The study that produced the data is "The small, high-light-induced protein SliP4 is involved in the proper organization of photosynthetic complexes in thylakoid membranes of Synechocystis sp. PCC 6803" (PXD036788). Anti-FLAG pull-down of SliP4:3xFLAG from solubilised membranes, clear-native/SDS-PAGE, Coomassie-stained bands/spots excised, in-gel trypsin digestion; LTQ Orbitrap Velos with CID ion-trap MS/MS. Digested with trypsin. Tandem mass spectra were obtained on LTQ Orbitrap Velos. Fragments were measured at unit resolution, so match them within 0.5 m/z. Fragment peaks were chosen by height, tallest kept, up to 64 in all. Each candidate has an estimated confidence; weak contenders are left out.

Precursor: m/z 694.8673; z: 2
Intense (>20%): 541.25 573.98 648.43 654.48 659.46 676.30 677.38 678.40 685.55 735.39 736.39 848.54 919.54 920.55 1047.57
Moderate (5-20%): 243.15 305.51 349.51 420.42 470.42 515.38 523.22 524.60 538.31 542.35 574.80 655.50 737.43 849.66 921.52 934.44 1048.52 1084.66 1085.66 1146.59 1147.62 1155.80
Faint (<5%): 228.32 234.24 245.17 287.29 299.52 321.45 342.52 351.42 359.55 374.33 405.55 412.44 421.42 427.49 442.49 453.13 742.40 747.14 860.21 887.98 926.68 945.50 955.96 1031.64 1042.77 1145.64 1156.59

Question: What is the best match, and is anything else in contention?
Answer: LEVQAISDDIASK
Estimated confidence: near certain, 99%

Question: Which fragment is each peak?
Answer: 735.39 (y7) | 848.54 (y8) | 573.98 (y11^2+) | 685.55 (p-H2O^2+) | 919.54 (y9) | 654.48 (b6) | 541.25 (b5) | 736.39 (y7 M+1) | 920.55 (y9 M+1) | 1047.57 (y10) | 648.43 (y6) | 849.66 (y8 M+1) | 655.50 (b6 M+1) | 1146.59 (y11) | 542.35 (b5 M+1) | 1048.52 (y10 M+1) | 470.42 (b4) | 524.60 (y10^2+) | 1147.62 (y11 M+1) | 243.15 (b2) | 515.38 (y5-H2O or y10-H2O^2+) | 523.22 (b5-H2O) | 1084.66 (b10) | 1155.80 (b11) | 1085.66 (b10 M+1) | 287.29 (y3-H2O) | 453.13 (b4-NH3) | 234.24 (y2)

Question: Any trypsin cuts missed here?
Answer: It has none.

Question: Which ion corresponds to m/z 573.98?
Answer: m/z 573.98 is y11^2+: the last 11 residues (VQAISDDIASK), charge 2+.

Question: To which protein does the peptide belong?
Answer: Cytochrome b6 (petB, Q57038), residues 19 to 31.

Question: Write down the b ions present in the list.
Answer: b2, b4, b5, b6, b10 and b11.